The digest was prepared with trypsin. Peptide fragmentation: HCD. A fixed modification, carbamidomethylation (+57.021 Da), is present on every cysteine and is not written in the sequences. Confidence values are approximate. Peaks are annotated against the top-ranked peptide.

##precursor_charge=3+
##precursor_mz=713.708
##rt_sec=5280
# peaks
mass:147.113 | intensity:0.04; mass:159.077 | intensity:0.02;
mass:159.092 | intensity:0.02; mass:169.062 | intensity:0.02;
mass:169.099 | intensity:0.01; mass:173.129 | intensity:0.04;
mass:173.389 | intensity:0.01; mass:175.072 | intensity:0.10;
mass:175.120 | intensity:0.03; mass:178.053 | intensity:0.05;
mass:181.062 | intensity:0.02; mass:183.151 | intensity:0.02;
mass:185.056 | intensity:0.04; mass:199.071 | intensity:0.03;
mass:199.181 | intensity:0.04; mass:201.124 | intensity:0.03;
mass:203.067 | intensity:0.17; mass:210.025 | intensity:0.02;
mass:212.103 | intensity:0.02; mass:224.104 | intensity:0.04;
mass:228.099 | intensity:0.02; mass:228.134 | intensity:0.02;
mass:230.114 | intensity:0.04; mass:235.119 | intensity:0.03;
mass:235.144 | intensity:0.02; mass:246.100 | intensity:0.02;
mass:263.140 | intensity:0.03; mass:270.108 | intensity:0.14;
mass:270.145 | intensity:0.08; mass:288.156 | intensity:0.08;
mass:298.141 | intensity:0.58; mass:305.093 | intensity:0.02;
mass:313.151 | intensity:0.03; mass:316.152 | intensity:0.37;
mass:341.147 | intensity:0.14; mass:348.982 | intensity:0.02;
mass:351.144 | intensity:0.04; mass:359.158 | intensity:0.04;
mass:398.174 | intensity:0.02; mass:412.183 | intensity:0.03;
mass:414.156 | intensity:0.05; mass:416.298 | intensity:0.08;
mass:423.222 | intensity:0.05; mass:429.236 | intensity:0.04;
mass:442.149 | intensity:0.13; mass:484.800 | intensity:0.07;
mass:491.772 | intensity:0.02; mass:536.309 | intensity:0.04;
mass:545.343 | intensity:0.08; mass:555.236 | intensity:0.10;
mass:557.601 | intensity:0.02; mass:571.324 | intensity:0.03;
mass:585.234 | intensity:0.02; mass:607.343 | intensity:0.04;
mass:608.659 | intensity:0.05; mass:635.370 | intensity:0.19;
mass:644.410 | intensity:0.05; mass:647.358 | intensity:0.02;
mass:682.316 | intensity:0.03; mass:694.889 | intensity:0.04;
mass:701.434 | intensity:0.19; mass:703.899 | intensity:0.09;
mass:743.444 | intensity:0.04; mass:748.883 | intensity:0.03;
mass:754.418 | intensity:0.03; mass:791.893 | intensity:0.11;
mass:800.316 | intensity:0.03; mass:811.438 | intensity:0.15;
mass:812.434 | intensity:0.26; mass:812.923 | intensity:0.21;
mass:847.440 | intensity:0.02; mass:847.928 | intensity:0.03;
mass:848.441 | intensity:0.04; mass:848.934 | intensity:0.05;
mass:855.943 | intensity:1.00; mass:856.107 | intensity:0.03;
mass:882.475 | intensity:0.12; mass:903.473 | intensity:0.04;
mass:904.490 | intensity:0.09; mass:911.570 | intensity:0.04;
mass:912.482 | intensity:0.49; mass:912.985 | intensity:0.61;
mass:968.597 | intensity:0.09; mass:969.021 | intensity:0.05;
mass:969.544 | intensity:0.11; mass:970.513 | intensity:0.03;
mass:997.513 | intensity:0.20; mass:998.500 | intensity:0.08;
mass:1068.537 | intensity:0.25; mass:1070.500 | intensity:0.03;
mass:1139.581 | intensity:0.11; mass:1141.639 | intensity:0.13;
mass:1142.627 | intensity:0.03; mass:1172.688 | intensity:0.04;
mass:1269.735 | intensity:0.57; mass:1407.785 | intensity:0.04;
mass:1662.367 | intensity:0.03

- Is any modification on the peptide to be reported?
  No, nothing to report.

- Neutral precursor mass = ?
  2138.102 Da [(m/z − 1.00728) × 3].

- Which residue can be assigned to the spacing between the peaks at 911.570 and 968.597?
  Subtraction gives 57.027, which matches the residue mass of glycine (G) (57.021).

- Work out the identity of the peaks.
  {"y_1": 147.113, "y_3": 416.298, "y_4": 545.343, "y_5": 644.410, "y_6": 701.434, "y_8": 911.570, "y_9": 968.597, "y_9 2+": 484.800, "y_11": 1172.688, "y_12": 1269.735, "y_12 2+": 635.370, "y_13 2+": 703.899, "y_15 2+": 812.434, "y_16 2+": 855.943, "y_17 2+": 912.482, "y_17 3+": 608.659, "y_18 2+": 969.021, "b_2": 203.067, "b_3": 316.152, "b_4": 429.236, "y_13-H2O 2+": 694.889, "y_16-NH3 2+": 847.440, "y_17-H2O 2+": 903.473, "b_2-H2O": 185.056, "b_3-H2O": 298.141, "a_2": 175.072, "a_3": 288.156, "SL-CO internal": 173.129, "SL internal": 201.124, "HP internal": 235.119, "SGC internal": 305.093, "SGCH internal": 442.149, "y_17 2+ M+1": 912.985}

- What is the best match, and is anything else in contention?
  #1 DSLLSGCHPGFGPLGVELRK	99%